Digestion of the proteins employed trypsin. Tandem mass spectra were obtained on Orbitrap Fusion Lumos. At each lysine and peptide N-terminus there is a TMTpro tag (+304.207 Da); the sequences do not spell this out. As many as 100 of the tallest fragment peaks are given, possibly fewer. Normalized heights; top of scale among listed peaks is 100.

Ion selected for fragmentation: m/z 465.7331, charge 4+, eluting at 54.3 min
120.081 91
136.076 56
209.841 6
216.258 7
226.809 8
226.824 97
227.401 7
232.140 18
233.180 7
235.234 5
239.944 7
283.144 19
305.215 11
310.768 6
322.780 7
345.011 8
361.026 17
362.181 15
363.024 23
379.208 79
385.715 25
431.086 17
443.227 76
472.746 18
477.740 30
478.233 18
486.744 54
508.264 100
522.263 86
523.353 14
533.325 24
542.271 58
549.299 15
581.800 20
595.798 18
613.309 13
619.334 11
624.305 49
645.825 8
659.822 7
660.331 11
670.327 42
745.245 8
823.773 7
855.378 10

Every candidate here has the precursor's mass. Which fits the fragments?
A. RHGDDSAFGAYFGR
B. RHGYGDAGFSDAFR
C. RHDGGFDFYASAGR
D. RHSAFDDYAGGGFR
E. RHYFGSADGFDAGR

Answer: A
Tally of matched b and y ions: 12 for A, 0 for B, 3 for C, 1 for D and 2 for E.

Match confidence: 99%
Fragment ions:
y2: 232.140
y3: 379.208
y4: 542.271
y5: 613.309
y6: 670.327
b4^2: 385.715
b5^2: 443.227
b6^2: 486.744
b7^2: 522.263
b8^2: 595.798
b9^2: 624.305
b10^2: 659.822
y3-NH3: 362.181
b6-H2O^2: 477.740
b6-NH3^2: 478.233
Imm-F: 120.081
Imm-Y: 136.076
whole tag: 305.215